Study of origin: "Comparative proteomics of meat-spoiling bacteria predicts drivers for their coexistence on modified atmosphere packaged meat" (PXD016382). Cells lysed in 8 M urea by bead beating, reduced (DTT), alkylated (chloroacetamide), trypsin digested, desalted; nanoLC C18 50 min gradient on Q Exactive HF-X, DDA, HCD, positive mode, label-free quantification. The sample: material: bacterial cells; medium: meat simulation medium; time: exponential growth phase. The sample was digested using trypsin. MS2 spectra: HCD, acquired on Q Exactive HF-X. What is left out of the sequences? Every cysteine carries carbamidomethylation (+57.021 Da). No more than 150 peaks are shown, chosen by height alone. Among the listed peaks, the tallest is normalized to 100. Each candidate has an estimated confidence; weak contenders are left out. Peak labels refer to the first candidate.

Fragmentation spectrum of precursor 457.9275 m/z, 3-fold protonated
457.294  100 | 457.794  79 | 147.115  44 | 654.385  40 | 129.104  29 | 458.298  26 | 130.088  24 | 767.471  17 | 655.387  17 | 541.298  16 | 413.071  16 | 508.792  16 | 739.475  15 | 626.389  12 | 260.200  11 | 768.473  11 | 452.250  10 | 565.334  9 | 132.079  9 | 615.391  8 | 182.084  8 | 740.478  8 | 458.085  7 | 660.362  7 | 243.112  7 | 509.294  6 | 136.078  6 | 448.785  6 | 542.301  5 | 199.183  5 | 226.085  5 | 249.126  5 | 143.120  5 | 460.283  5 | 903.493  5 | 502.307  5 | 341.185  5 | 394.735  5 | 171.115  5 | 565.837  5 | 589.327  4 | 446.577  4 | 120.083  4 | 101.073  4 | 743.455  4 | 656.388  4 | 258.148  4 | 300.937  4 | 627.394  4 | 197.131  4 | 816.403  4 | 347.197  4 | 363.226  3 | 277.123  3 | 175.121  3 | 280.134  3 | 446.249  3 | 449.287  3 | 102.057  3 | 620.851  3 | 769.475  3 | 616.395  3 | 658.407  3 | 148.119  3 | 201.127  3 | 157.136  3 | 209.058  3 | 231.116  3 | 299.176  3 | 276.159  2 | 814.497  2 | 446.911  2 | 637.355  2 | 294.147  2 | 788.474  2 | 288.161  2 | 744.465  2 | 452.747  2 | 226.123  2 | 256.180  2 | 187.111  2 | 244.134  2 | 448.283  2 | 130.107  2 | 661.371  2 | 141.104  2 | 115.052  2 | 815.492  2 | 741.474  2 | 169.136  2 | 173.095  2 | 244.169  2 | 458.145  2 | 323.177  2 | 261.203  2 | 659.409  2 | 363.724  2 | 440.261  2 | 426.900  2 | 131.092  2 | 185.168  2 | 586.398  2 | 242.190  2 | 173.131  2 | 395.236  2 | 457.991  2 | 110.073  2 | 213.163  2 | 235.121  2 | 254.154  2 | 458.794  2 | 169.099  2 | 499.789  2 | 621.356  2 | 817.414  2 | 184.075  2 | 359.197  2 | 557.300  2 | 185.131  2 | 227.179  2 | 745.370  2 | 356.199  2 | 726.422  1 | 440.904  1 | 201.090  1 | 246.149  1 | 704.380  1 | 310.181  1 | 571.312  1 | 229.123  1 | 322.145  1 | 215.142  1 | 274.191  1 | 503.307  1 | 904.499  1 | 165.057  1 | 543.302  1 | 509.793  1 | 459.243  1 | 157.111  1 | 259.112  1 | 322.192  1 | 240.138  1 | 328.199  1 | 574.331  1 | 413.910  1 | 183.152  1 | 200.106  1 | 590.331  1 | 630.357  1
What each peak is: 147.12 y1 +K, 276.16 y2 +E, 347.20 y3 +A, 460.28 y4 +L, 589.33 y5 +E, 660.36 y6 +A, 394.74 y7(2+) +K, 903.49 y8 +D, 452.25 y8(2+), 508.79 y9(2+) +L, 565.33 y10(2+) +L, 243.11 b2 +NQ, 356.20 b3 +L, 129.10 y1-H2O, 130.09 y1-NH3, 258.15 y2-H2O, 571.31 y5-H2O, 499.79 y9-H2O(2+), 620.85 y11-NH3(2+), 226.09 b2-NH3, 328.20 a3, 101.07 immonium Q, 102.06 immonium E, 130.11 y1-H2O 13C, 131.09 y1-NH3 13C, 148.12 y1 13C, 395.24 y7(2+) 13C, 452.75 y8(2+) 13C, 509.29 y9(2+) 13C, 509.79 y9(2+) 13C2, 565.84 y10(2+) 13C, 590.33 y5 13C, 621.36 y11-NH3(2+) 13C, 661.37 y6 13C, 904.50 y8 13C
Interpretation: NQLLDKAELAEK - 99%
Calculated mass: 1370.7405 Da | Error: +14.7 ppm | Explained intensity: 26% | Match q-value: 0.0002 | Source protein: Uncharacterized protein (RAK27_03275, A0AAW9JSW1) | Position in protein: 101-112 | Taxon: Carnobacterium maltaromaticum | Residues the ladder does not order: N1-Q2